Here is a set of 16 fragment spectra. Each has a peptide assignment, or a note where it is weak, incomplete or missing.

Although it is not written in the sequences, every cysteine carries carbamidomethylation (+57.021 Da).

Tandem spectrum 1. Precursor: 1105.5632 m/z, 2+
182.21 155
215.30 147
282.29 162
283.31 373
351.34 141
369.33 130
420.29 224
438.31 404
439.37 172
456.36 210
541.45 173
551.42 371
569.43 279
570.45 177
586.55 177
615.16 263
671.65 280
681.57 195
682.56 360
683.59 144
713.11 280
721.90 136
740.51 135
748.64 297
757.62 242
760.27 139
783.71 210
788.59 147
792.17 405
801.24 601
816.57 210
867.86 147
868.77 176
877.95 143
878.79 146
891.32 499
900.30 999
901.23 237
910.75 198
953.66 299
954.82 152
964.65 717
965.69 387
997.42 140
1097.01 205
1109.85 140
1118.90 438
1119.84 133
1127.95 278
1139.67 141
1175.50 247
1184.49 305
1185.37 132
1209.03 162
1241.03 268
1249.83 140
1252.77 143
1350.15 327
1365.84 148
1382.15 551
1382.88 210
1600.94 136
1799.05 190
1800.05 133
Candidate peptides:
1. PFGHNQSQQDILQENTILK (0.40)
Observed mass: 2209.112 Da
Assignments:
y12^2+ 721.90
b10 1139.67
b11 1252.77
b12 1365.84
y4-H2O 456.36
y12-H2O^2+ 713.11

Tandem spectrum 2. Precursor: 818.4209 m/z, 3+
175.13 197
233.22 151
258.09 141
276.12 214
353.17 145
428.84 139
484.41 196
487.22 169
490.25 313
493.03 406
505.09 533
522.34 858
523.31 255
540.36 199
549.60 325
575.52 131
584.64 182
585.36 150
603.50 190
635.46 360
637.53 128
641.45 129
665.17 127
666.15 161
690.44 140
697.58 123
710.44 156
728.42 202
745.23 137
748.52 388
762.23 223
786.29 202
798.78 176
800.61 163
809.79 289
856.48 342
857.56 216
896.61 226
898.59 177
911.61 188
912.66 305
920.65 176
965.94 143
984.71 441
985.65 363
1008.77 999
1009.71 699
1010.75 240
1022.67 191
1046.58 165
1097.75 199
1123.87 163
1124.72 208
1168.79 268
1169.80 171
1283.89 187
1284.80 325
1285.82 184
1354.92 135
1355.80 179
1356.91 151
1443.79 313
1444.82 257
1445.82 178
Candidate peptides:
1. EDRIDVQQLACDPYLLPHIR isolated at M+2 (0.98)
Theoretical neutral mass: 2450.2376 Da; Explained intensity: 60%; Cleavages seen: 13 of 19; Protein's organism: Homo sapiens; Observed mass: 2452.241 Da (M+2 peak)
Assignments:
y1 175.13
y4 522.34
y5 635.46
y6 748.52
y7 911.61
y8 1008.77
y8^2+ 505.09
y9 1123.87
y10 1283.89
y11 1354.92
y12^3+ 490.25
y13^2+ 798.78
y14^3+ 575.52
b4^2+ 258.09
b6 728.42
b7 856.48
b8 984.71
b8^2+ 493.03
b9 1097.75
b9^2+ 549.60
b10 1168.79
b11^2+ 665.17
b12 1443.79
b16^2+ 965.94
b6-H2O 710.44
b7^2+ or y10^3+ 428.84
y4 isotope 523.31
b7 isotope 857.56
y8 isotope 1009.71
b10 isotope 1169.80
b12 isotope 1444.82

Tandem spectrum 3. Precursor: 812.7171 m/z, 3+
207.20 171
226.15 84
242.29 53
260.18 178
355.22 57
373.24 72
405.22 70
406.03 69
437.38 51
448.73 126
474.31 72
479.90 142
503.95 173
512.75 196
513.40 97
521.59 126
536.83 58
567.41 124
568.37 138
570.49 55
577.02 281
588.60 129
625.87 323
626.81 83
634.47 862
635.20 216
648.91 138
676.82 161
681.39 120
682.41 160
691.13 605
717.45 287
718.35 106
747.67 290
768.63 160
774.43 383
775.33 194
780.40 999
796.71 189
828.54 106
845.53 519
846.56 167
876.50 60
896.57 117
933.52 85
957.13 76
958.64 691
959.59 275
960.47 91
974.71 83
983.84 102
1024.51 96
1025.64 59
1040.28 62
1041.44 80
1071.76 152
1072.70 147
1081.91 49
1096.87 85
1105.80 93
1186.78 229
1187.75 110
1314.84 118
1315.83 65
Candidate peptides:
1. RAQ(+0.98)AWCYSKN(+0.98)NIPYFETSAK (0.70)
2. RAQ(+0.98)AWCYSKNN(+0.98)IPYFETSAK (0.20)
The peaks do not settle the modification site.
Protein's organism: Homo sapiens; Observed mass: 2435.129 Da
Assignments for the leading candidate:
y6 682.41
y7 845.53
b6 774.43
b8 1024.51
b8^2+ 512.75
b10^2+ 634.47
b11^2+ 691.13
b13^2+ 796.71
y7-NH3 828.54
b9^2+ or y10-NH3^2+ 577.02
b6 isotope 775.33
y7 isotope 846.56
b8 isotope 1025.64

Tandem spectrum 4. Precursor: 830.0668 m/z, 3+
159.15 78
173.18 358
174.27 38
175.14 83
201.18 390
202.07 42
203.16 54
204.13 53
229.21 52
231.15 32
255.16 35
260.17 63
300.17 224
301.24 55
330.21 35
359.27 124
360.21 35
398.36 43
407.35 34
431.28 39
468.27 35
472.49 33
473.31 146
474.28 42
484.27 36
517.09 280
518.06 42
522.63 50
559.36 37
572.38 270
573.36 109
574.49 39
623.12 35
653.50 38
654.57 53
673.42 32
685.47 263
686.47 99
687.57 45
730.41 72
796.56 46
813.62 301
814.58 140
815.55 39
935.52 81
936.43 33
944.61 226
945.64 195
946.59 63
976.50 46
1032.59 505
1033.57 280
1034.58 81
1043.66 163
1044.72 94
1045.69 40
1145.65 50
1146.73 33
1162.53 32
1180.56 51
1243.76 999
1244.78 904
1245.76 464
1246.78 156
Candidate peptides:
1. DLTSQGAGTYWYLPPECFVVGK (0.90)
Theoretical neutral mass: 2487.1780 Da; Precursor error: +0.2 ppm; Explained intensity: 24%; Cleavages seen: 8 of 21; Protein's organism: Homo sapiens; Observed mass: 2487.179 Da
Assignments:
y8 935.52
y8^2+ 468.27
y9 1032.59
y10 1145.65
b2 229.21
b3 330.21
b7 673.42
b8 730.41
b11 1180.56
b10-H2O 976.50
a2 201.18
y9^2+ or a5 517.09
immonium W 159.15
y8 isotope 936.43
y9 isotope 1033.57
y10 isotope 1146.73

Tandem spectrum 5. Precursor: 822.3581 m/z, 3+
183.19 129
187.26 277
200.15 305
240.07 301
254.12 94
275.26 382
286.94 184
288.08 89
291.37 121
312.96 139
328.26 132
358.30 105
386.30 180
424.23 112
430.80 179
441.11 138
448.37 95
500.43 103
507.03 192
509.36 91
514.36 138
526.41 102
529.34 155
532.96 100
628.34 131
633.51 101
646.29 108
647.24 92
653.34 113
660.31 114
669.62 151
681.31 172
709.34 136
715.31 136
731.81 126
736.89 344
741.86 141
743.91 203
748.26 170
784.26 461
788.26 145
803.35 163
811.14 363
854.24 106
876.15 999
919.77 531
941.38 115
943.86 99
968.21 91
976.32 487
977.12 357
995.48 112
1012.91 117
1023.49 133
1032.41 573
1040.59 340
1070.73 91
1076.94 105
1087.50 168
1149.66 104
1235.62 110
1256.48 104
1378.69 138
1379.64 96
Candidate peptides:
1. VSAQQNSPSSTGSGNTEHSCSSQK (0.90)
Theoretical neutral mass: 2464.0521 Da; Precursor error: +0.2 ppm; Explained intensity: 43%; Cleavages seen: 9 of 23; Protein's organism: Homo sapiens; Observed mass: 2464.052 Da
Assignments:
y2 275.26
y13 1378.69
y15^2+ 784.26
y17^2+ 876.15
y18^2+ 919.77
y19^2+ 976.32
y20^2+ 1040.59
y21^3+ 736.89
b2 187.26
b4 386.30
b5 514.36
b6 628.34
b7 715.31
b11 1087.50
b3-H2O 240.07
a4 or b7^2+ 358.30
y13 isotope 1379.64

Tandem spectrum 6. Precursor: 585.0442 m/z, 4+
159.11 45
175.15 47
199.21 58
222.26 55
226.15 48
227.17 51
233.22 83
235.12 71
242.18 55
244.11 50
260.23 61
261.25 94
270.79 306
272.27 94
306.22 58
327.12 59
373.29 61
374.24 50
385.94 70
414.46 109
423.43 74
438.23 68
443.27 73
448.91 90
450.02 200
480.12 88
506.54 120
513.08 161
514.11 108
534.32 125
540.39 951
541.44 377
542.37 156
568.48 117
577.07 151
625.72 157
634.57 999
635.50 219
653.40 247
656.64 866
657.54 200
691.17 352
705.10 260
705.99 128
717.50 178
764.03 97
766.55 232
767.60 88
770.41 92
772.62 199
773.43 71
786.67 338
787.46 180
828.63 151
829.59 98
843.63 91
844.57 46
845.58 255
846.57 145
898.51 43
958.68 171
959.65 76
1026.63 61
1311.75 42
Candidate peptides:
1. DRFDVHQLANDPYLLPHMR (0.99)
Theoretical neutral mass: 2336.1484 Da; Precursor error: -0.3 ppm; Explained intensity: 55%; Cleavages seen: 13 of 18; Protein's organism: Homo sapiens; Observed mass: 2336.148 Da
Assignments:
y1 175.15
y2 306.22
y3 443.27
y3^2+ 222.26
y4 540.39
y4^2+ 270.79
y5 653.40
y6 766.55
y8 1026.63
b2 272.27
b4 534.32
b6 770.41
b6^2+ 385.94
b7 898.51
b7^2+ 450.02
b8^2+ 506.54
b11 1311.75
b11^2+ 656.64
b12^2+ 705.10
b13^2+ 786.67
y16-H2O^3+ 634.57
a2 244.11
y4 isotope 541.44
y6 isotope 767.60

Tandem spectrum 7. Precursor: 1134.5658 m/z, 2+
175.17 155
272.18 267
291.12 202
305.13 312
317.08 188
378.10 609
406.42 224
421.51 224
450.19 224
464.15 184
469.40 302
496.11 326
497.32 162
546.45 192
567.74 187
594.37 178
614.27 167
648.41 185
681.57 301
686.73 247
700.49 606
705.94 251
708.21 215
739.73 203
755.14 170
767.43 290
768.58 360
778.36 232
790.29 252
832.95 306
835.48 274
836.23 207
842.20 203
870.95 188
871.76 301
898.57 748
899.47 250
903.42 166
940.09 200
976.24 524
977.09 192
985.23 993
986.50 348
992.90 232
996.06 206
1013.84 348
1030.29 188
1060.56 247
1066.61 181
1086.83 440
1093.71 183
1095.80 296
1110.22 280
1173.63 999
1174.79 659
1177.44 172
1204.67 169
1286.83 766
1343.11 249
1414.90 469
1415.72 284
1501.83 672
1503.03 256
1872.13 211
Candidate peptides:
1. LEGPPSWSQLSTSPTPGSAAAAR (0.99)
Theoretical neutral mass: 2267.1182 Da; Precursor error: -0.5 ppm; Explained intensity: 48%; Cleavages seen: 13 of 22; Protein's organism: Homo sapiens; Observed mass: 2267.117 Da
Assignments:
y1 175.17
y3 317.08
y6 546.45
y8 700.49
y10 898.57
y12 1086.83
y13 1173.63
y14 1286.83
y15 1414.90
y15^2+ 708.21
y16 1501.83
y19 1872.13
y20^2+ 985.23
y21^2+ 1013.84
b7 767.43
b10 1095.80
y20-H2O^2+ 976.24
a3 272.18
y10 isotope 899.47
y13 isotope 1174.79
y15 isotope 1415.72

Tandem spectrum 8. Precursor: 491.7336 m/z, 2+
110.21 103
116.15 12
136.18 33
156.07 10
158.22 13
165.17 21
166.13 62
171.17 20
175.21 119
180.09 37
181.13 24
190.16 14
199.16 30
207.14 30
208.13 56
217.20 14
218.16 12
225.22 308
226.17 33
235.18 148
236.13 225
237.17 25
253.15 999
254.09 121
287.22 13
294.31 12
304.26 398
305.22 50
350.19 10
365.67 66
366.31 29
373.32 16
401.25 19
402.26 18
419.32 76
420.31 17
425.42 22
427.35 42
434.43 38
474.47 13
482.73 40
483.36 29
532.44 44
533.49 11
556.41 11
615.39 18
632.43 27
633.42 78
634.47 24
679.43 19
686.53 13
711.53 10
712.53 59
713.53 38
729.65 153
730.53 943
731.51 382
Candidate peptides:
1. DHPTLN(+0.98)ER (0.99)
Theoretical neutral mass: 981.4516 Da; Precursor error: +1.1 ppm; Explained intensity: 76%; Cleavages seen: 7 of 7; Protein's organism: Homo sapiens; Observed mass: 981.453 Da
Assignments:
y1 175.21
y2 304.26
y3 419.32
y4 532.44
y5 633.42
y6 730.53
y7^2+ 434.43
b2 253.15
y6-H2O 712.53
b2-H2O 235.18
b2-NH3 236.13
a2 225.22
immonium H 110.21
y3 isotope 420.31
y4 isotope 533.49
y5 isotope 634.47
y6 isotope 731.51

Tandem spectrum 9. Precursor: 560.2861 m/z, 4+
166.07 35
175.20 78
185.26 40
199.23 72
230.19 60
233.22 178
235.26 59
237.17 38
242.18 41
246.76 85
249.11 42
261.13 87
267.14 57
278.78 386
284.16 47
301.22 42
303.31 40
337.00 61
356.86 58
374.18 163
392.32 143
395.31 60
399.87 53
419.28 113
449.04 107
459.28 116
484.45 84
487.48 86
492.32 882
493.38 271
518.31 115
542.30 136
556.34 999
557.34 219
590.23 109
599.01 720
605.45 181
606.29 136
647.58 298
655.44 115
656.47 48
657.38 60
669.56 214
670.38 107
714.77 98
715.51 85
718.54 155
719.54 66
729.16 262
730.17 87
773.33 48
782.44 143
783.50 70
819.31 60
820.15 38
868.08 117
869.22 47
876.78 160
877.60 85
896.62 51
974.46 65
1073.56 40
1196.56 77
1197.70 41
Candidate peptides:
1. RFDVHQLANDPYLLPHM(+15.99)R (0.98)
Theoretical neutral mass: 2237.1164 Da; Precursor error: -0.5 ppm; Explained intensity: 49%; Cleavages seen: 12 of 17; Protein's organism: Homo sapiens; Observed mass: 2237.115 Da
Assignments:
y1 175.20
y3 459.28
y3^2+ 230.19
y4 556.34
y4^2+ 278.78
y5 669.56
y6 782.44
b3 419.28
b4 518.31
b5 655.44
b7 896.62
b7^2+ 449.04
b8^2+ 484.45
b10 1196.56
b10^2+ 599.01
b11^2+ 647.58
b12^2+ 729.16
y4 isotope 557.34
b5 isotope 656.47
y5 isotope 670.38
b10 isotope 1197.70

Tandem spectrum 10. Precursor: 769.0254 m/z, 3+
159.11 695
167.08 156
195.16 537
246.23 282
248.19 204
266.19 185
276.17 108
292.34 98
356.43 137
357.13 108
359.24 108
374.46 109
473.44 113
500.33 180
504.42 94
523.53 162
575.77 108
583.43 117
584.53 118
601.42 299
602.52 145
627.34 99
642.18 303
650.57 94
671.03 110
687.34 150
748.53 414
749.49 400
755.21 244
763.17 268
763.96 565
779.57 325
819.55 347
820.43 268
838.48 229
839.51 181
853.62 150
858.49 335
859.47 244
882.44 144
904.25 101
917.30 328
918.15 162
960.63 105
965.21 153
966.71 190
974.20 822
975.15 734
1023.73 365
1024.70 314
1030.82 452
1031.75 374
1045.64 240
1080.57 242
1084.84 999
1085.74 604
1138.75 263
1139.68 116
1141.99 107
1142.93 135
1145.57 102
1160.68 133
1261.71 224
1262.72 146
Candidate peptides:
1. HGASFTEQWTDGFAFQNLVK + a sodium ion in place of a proton (+21.982 Da) (site open) (0.90)
Protein's organism: Homo sapiens; Observed mass: 2304.054 Da
Assignments:
y2 246.23
y3 359.24
y4 473.44
y5 601.42
y6 748.53
y7 819.55
y8 966.71
y9 1023.73
y10 1160.68
y11 1261.71
y19^2+ 1084.84
b2 195.16
b3 266.19
b5 500.33
b8 858.49
b10 1145.57
b11^2+ 642.18
b14^2+ 779.57
b16^2+ 917.30
b17^2+ 974.20
b18^2+ 1030.82
b3-H2O 248.19
b17-H2O^2+ 965.21
a2 167.08
y5-H2O or b6-H2O 583.43
precursor-H2O^3+ 763.17
immonium W 159.11
y5 isotope 602.52
y11 isotope 1262.72

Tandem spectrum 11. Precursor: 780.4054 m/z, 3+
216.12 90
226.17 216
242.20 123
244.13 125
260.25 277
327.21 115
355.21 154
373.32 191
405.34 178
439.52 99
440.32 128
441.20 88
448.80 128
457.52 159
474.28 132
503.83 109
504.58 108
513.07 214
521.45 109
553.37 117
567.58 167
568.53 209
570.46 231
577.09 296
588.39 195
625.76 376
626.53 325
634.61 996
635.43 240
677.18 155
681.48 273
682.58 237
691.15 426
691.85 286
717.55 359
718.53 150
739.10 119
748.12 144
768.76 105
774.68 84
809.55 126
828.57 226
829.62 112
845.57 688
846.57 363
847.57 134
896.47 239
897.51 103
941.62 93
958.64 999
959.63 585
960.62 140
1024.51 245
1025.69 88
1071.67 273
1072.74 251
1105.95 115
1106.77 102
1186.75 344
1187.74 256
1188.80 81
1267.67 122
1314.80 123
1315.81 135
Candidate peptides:
1. KPFGHNQSQ(+0.98)QDILQENTILK (0.35)
2. KPFGHNQSQQ(+0.98)DILQENTILK (0.30)
3. KPFGHN(+0.98)QSQQDILQENTILK (0.15)
4. KPFGHNQ(+0.98)SQQDILQENTILK (0.05)
The peaks do not settle the modification site.
Observed mass: 2338.194 Da
Assignments for the leading candidate:
y2 260.25
y4 474.28
y5 588.39
y6 717.55
y7 845.57
y8 958.64
y9 1071.67
y10 1186.75
y11 1314.80
b2 226.17
b6 681.48
b7 809.55
b7^2+ 405.34
b8 896.47
b8^2+ 448.80
b11^2+ 634.61
b12^2+ 691.15
b13^2+ 748.12
y5-H2O 570.46
y8-NH3 941.62
b10-H2O^2+ 568.53
b11-H2O^2+ 625.76
b13-H2O^2+ 739.10
y3 or b3 373.32
precursor-H2O^3+ 774.68
y6 isotope 718.53
y7 isotope 846.57
b8 isotope 897.51
y8 isotope 959.63
y10 isotope 1187.74

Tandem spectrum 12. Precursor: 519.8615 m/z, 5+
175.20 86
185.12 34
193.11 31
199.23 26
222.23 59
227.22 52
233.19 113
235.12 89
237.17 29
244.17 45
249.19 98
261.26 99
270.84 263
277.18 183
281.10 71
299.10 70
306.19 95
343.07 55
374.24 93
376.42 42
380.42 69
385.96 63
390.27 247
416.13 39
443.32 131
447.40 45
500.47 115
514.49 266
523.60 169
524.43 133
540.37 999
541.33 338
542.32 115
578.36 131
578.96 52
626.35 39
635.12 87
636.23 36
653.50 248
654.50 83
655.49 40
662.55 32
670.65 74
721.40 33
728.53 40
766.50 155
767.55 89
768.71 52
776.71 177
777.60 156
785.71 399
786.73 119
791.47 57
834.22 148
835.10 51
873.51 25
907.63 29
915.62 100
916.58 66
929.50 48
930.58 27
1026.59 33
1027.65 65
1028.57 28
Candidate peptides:
1. KEDRFDVHQLAN(+0.98)DPYLLPHMR (0.50)
2. KEDRFDVHQ(+0.98)LANDPYLLPHMR (0.40)
The peaks do not settle the modification site.
Protein's organism: Homo sapiens; Observed mass: 2594.271 Da
Assignments for the leading candidate:
y1 175.20
y2 306.19
y3 443.32
y3^2+ 222.23
y4 540.37
y4^2+ 270.84
y5 653.50
y6 766.50
y7 929.50
y8 1026.59
b6 791.47
b8 1027.65
b8^2+ 514.49
b9^2+ 578.36
b10^2+ 635.12
b11^2+ 670.65
b13^2+ 785.71
b14^2+ 834.22
b15^2+ 915.62
b7-NH3 873.51
y4 isotope 541.33
y5 isotope 654.50
y6 isotope 767.55
y7 isotope 930.58

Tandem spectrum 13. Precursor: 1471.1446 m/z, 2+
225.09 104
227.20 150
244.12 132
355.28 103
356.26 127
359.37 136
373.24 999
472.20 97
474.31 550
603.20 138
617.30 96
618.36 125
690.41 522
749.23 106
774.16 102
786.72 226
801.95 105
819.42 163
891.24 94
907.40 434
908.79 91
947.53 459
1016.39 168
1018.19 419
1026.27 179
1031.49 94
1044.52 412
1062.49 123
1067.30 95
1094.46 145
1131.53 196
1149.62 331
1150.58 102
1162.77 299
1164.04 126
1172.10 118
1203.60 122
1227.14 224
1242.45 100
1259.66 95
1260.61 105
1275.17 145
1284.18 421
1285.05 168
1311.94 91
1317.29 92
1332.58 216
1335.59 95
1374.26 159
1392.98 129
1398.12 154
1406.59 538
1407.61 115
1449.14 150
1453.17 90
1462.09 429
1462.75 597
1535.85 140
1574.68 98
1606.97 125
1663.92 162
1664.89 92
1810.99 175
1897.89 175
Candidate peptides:
1. ASTN(+0.98)NESSN(+0.98)HSFGSLGSLSDKESETPEK (0.55)
2. ASTNN(+0.98)ESSN(+0.98)HSFGSLGSLSDKESETPEK (0.40)
The peaks do not settle the modification site.
Protein's organism: Homo sapiens; Observed mass: 2940.275 Da
Assignments for the leading candidate:
y3 373.24
y4 474.31
y6 690.41
y7 819.42
y8 947.53
y9 1062.49
y10 1149.62
y13 1406.59
y15 1606.97
y16 1663.92
y17 1810.99
y18 1897.89
y19^2+ 1018.19
y22^2+ 1162.77
y23^2+ 1227.14
y24^2+ 1284.18
b6 618.36
b9 907.40
b10 1044.52
b11 1131.53
b13 1335.59
b27^2+ 1398.12
y3-H2O 355.28
y3-NH3 356.26
y24-H2O^2+ 1275.17
b5-NH3 472.20
b12-H2O 1260.61
b16-H2O 1574.68
a10 1016.39
precursor-H2O^2+ 1462.09
y10 isotope 1150.58
y13 isotope 1407.61
y16 isotope 1664.89

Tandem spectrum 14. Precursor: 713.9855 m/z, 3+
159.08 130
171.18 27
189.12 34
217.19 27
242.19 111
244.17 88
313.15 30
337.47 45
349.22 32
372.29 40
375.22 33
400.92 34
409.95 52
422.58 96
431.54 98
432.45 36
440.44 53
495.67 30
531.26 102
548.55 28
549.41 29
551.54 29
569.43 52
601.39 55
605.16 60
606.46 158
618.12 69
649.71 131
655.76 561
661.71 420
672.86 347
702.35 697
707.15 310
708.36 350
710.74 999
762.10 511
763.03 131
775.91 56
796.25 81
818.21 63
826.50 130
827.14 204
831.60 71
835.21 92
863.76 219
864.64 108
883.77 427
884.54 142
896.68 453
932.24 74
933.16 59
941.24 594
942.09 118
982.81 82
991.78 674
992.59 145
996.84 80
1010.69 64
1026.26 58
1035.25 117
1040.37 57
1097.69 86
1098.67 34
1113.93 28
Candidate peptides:
1. ASTN(+0.98)NESSNHSFGSLGSLSDK (0.70)
2. ASTNN(+0.98)ESSNHSFGSLGSLSDK (0.30)
The peaks do not settle the modification site.
Protein's organism: Homo sapiens; Observed mass: 2138.935 Da
Assignments for the leading candidate:
y3 349.22
y6 606.46
y9 863.76
y10 1010.69
y11 1097.69
y15^2+ 762.10
y16^2+ 826.50
y16^3+ 551.54
y17^2+ 883.77
y18^2+ 941.24
y19^2+ 991.78
y19^3+ 661.71
y20^2+ 1035.25
b2 159.08
b4 375.22
b16^2+ 796.25
b18^2+ 896.68
y2-H2O 244.17
y5-H2O 531.26
y19-H2O^2+ 982.81
b3-H2O 242.19
b6-NH3 601.39
b14-H2O^2+ or y7-NH3 702.35
precursor-H2O^3+ 708.36
y9 isotope 864.64
y11 isotope 1098.67

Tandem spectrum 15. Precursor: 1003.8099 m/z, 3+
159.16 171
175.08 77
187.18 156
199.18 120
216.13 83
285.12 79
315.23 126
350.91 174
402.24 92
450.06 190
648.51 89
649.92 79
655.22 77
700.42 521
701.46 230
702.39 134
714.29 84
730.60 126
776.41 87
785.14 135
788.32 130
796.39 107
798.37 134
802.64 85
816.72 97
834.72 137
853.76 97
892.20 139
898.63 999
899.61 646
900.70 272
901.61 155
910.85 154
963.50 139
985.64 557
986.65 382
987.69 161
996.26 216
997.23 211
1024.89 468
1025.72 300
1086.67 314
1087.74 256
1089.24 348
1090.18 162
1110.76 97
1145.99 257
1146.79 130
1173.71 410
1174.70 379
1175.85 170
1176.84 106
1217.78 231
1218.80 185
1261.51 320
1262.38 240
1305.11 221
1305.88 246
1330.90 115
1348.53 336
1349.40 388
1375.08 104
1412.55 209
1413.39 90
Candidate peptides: unassigned
Observed mass: 3008.408 Da

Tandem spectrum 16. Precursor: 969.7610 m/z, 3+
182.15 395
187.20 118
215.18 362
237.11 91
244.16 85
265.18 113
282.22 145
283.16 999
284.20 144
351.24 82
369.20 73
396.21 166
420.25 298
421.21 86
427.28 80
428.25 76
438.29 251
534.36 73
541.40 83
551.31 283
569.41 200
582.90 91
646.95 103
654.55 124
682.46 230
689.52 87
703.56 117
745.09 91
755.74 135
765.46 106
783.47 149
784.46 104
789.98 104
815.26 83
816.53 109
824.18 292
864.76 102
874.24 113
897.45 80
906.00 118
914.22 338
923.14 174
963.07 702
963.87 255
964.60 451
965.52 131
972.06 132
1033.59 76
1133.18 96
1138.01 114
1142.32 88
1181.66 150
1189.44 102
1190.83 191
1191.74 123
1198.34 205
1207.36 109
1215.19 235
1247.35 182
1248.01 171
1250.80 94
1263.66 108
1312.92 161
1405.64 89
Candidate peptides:
1. RSNSS(+79.97)GNLHMAGLTAS(+79.97)PTPPSSSIITY isolated at M+1 (0.30)
2. RSNS(+79.97)SGNLHMAGLTAS(+79.97)PTPPSSSIITY isolated at M+1 (0.25)
3. RS(+79.97)NSSGNLHMAGLTAS(+79.97)PTPPSSSIITY isolated at M+1 (0.15)
The peaks do not settle the modification site.
Observed mass: 2906.261 Da (M+1 peak)
Assignments for the leading candidate:
y1 182.15
y2 283.16
y3 396.21
y9 964.60
b2 244.16
b7 783.47
b9 1033.59
b10^2+ 582.90
b12^2+ 646.95
b13 1405.64
b13^2+ 703.56
b18^2+ 972.06
b25^2+ 1312.92
y2-H2O 265.18
b4-H2O 427.28
b11-H3PO4^2+ 569.41
b13-H3PO4^2+ 654.55
b14-H2O^2+ 745.09
b16-H3PO4^2+ 824.18
b18-H3PO4^2+ 923.14
b18-H2O^2+ 963.07
b24-H3PO4^2+ 1207.36
b25-H3PO4^2+ 1263.66
y9 isotope 965.52

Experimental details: Derived from Homo sapiens. Protease used: trypsin. The data come from Orbitrap Fusion Lumos. The fragment scans are low resolution (about ±0.5 m/z).